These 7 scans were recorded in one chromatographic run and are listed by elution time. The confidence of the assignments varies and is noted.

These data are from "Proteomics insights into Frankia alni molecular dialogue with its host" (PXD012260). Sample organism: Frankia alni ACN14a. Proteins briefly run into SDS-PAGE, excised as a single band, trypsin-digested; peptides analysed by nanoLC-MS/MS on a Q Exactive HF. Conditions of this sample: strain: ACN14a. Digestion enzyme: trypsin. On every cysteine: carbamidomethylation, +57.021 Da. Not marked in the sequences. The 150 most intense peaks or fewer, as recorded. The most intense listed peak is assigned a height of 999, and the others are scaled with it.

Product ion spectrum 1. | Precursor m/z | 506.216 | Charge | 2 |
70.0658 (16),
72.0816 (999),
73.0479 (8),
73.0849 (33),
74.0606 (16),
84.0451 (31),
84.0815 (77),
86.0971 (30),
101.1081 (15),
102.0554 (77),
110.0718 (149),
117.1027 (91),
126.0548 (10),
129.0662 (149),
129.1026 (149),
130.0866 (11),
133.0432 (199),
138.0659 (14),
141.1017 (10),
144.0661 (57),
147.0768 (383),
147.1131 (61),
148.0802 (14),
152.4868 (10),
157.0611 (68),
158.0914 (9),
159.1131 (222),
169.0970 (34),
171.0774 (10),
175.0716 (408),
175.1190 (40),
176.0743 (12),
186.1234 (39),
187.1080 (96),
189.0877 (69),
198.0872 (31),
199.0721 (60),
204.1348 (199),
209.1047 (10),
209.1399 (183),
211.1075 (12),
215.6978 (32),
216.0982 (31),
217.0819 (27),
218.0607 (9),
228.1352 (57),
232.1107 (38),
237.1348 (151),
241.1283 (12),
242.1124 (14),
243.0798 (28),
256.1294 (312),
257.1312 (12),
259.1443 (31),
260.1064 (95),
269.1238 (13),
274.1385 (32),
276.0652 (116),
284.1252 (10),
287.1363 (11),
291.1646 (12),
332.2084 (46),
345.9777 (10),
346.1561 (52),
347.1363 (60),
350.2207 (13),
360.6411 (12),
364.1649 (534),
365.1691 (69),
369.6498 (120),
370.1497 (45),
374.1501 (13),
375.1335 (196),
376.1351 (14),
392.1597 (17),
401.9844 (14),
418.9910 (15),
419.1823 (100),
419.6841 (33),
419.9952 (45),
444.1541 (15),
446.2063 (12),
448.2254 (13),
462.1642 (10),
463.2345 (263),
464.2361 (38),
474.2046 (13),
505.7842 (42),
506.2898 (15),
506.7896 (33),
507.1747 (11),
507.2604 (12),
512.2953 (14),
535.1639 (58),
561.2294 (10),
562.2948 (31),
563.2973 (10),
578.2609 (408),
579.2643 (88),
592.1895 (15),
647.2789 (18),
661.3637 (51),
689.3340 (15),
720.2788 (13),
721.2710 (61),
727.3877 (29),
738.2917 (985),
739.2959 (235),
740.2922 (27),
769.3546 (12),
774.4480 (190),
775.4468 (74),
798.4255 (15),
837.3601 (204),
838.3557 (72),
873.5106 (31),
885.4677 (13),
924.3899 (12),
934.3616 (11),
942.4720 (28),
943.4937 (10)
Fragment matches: -
Putative peptide: unknown
Precursor neutral mass: 1010.417 Da

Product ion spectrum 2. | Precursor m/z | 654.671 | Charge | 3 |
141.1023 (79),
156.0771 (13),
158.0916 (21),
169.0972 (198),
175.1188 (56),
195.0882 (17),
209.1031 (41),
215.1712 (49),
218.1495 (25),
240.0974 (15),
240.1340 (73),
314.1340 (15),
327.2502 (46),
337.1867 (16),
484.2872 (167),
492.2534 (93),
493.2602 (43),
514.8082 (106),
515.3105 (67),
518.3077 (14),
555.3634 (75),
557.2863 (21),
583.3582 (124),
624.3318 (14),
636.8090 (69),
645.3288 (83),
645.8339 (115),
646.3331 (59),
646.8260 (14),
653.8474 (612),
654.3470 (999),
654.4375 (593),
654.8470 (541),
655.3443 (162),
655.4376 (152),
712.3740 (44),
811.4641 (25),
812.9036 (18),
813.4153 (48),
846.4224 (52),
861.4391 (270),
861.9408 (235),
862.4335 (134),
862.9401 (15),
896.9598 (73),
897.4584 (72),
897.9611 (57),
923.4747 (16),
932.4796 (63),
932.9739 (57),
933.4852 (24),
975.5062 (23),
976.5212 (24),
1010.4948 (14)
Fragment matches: 175.12 is y1 +R | 813.42 is y16++ | 169.10 is b2 +AP | 240.13 is b3 +A | 337.19 is b4 +P | 158.09 is y1-NH3 | 141.10 is a2
Putative peptide: APAPGPVPADAGRGSRDSQR
Posterior probability: 50%
Not ruled out: another sequence or form (50%)
Precursor neutral mass: 1960.991 Da

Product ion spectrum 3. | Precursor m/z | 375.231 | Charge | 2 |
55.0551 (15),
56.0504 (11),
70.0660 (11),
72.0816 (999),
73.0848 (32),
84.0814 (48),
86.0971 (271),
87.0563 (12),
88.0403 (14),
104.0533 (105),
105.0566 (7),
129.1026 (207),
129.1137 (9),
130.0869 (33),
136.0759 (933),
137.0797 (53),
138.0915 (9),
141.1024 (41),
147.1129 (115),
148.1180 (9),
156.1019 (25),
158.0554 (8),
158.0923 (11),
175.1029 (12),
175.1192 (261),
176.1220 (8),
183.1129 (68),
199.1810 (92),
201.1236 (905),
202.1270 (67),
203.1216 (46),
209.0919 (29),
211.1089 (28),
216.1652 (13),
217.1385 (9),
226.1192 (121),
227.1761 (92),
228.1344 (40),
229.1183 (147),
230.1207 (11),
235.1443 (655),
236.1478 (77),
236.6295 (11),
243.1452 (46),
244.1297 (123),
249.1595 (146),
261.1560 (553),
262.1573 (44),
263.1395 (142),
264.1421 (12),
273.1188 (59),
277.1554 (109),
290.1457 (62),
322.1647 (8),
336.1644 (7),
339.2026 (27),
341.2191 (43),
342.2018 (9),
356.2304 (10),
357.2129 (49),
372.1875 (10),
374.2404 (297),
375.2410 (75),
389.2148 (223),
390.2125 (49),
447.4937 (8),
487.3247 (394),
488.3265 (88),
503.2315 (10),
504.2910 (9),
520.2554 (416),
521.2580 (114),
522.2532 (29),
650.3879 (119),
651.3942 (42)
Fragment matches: -
Putative peptide: unknown
Precursor neutral mass: 748.447 Da

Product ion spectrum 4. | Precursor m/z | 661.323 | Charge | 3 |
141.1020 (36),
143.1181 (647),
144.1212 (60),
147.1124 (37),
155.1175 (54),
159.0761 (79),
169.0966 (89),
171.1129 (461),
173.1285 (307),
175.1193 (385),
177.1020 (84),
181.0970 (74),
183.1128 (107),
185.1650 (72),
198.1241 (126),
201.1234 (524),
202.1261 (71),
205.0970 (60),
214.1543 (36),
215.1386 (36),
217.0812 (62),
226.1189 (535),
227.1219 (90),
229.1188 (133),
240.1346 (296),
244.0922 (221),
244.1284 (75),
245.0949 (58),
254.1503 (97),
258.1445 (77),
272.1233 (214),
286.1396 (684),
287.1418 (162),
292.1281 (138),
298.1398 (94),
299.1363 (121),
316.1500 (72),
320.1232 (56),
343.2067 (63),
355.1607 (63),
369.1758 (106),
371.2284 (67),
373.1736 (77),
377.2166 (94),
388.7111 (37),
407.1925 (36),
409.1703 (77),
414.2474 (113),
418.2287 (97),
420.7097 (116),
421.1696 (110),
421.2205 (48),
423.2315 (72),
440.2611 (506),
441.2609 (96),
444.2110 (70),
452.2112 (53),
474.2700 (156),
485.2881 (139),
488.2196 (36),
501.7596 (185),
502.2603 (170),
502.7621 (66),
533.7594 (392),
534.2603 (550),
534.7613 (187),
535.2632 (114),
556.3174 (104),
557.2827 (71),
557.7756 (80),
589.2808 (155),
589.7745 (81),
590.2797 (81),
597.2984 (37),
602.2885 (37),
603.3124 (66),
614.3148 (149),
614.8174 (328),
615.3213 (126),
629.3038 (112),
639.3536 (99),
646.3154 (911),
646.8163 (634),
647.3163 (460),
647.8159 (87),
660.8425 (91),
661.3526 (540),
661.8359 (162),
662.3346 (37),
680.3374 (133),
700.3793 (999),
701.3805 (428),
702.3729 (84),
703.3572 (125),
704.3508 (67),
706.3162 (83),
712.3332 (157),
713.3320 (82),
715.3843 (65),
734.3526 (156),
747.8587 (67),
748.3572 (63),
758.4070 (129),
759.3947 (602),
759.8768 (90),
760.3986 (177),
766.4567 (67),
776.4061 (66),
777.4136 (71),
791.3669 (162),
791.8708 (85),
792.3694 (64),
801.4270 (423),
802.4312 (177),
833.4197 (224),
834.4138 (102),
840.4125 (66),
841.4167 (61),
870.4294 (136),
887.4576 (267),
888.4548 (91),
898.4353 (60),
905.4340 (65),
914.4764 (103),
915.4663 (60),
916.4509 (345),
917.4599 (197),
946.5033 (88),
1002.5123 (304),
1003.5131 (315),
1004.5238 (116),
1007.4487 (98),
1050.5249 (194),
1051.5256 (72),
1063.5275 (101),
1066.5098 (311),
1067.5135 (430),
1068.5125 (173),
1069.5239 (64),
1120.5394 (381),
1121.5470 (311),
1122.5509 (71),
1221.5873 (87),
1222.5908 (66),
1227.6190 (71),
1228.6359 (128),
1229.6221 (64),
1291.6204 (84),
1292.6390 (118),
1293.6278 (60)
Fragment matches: -
Putative peptide: not identified
Precursor neutral mass: 1980.947 Da

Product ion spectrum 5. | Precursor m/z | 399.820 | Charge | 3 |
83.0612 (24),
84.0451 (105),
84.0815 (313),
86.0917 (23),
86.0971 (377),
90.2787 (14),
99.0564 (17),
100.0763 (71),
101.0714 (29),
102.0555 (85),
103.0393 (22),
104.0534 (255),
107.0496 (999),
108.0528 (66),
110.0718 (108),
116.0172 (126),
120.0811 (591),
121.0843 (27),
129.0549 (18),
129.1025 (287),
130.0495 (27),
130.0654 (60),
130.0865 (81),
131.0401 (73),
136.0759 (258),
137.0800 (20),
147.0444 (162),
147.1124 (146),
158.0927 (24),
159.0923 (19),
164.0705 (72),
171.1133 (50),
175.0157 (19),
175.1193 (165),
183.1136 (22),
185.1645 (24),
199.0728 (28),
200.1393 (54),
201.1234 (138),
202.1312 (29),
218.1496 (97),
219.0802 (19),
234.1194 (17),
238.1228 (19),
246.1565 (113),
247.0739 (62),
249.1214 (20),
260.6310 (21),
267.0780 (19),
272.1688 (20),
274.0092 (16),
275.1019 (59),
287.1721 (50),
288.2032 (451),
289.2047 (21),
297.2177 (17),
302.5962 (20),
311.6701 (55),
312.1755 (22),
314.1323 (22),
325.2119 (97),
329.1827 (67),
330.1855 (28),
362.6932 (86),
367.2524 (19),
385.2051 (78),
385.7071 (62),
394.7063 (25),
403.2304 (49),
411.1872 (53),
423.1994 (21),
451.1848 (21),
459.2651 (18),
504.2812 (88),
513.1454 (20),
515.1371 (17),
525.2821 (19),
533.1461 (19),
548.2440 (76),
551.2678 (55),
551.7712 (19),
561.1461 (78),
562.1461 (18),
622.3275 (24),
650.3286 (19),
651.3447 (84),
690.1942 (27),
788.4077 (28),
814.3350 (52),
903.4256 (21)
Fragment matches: -
Putative peptide: none found
Precursor neutral mass: 1196.438 Da

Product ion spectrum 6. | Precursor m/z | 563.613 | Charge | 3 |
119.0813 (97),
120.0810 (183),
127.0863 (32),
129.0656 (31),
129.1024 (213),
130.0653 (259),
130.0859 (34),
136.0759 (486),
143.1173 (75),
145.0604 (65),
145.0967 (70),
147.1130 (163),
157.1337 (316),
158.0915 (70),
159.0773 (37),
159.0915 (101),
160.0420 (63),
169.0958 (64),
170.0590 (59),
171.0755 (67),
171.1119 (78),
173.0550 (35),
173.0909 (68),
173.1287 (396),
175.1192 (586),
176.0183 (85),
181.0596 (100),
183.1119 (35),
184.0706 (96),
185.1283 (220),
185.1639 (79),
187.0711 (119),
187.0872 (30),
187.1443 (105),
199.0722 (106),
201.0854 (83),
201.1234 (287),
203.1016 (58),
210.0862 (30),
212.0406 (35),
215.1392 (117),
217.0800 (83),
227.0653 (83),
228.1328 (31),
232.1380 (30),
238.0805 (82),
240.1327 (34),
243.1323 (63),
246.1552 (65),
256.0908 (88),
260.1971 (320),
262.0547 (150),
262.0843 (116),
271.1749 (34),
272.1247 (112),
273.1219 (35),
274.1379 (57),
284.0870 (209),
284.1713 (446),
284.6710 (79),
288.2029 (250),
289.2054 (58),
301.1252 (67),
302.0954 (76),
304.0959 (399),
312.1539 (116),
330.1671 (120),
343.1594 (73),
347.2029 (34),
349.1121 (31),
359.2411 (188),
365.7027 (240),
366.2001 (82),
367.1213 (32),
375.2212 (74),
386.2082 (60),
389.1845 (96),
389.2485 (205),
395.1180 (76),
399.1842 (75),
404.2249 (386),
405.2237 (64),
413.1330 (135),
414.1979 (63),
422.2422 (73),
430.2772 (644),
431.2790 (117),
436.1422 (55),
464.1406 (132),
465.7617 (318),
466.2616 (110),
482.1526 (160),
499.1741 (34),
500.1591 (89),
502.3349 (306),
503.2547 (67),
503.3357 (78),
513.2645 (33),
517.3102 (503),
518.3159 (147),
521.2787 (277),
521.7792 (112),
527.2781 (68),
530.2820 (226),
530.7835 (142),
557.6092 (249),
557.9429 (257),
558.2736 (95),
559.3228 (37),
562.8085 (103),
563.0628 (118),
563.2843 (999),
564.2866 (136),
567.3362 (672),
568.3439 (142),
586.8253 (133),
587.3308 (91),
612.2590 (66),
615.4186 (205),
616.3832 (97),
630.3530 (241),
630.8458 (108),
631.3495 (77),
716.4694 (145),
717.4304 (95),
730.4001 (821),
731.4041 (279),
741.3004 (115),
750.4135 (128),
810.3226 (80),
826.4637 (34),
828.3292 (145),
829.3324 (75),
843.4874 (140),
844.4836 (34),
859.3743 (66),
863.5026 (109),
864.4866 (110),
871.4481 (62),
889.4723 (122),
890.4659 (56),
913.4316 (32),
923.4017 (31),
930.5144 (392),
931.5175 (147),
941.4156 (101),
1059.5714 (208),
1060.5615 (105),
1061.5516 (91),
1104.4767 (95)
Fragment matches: -
Putative peptide: no confident match
Precursor neutral mass: 1687.817 Da
Seems to contain ions of: AIAEAAVTAGDTVIGTAR (3+), giving 175.12 is y1 | 185.13 is b2 | 246.16 is y2 | 347.20 is y3 | 404.22 is y4 | 517.31 is y5 | 717.43 is y7 | 889.47 is y9 | 1061.55 is y11

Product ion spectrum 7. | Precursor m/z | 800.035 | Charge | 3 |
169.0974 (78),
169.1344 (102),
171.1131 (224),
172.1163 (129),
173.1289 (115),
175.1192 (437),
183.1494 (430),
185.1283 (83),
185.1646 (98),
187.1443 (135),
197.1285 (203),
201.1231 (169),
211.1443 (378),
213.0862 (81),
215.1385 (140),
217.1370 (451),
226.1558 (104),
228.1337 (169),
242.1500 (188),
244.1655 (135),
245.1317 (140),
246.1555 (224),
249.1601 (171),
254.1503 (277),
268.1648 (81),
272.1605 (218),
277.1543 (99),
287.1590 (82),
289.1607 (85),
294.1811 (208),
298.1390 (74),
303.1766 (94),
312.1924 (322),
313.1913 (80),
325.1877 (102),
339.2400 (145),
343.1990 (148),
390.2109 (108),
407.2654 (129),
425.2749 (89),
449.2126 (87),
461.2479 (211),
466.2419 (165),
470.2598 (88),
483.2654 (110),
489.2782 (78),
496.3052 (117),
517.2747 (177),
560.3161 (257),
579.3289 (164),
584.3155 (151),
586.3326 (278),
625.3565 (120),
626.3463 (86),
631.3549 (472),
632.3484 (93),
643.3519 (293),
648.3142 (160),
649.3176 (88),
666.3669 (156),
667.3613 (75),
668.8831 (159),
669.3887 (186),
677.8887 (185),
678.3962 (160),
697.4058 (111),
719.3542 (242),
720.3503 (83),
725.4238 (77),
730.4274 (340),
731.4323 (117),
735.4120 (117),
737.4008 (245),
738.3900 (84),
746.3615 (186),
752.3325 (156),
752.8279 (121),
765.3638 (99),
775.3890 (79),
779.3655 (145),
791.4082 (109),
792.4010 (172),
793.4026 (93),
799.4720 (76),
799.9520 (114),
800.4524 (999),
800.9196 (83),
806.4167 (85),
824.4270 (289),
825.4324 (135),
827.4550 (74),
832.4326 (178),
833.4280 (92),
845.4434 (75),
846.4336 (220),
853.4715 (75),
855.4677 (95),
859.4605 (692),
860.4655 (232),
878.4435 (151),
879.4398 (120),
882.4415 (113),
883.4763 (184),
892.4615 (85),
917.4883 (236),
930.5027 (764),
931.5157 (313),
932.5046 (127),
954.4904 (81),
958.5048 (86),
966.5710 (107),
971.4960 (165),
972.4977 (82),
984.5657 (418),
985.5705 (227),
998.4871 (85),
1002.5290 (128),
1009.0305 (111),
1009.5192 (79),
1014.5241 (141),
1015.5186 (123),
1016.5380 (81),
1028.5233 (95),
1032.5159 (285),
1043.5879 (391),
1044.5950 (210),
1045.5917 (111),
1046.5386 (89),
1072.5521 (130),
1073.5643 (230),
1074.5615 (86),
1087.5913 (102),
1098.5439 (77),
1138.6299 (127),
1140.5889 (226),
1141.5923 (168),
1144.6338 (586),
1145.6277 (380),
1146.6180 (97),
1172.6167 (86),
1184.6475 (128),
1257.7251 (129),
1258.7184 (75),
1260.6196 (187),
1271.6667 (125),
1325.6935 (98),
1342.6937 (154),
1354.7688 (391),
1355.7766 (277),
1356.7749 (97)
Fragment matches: -
Putative peptide: no peptide assigned
Precursor neutral mass: 2397.083 Da
Seems to contain ions of: YLVNDAAVLLGKPYVWGSIYR (3+), giving 175.12 is y1 | 277.15 is b2 | 846.43 is b8 | 1140.59 is y9 | 1257.73 is b12 | 1325.69 is y11 | 1354.77 is b13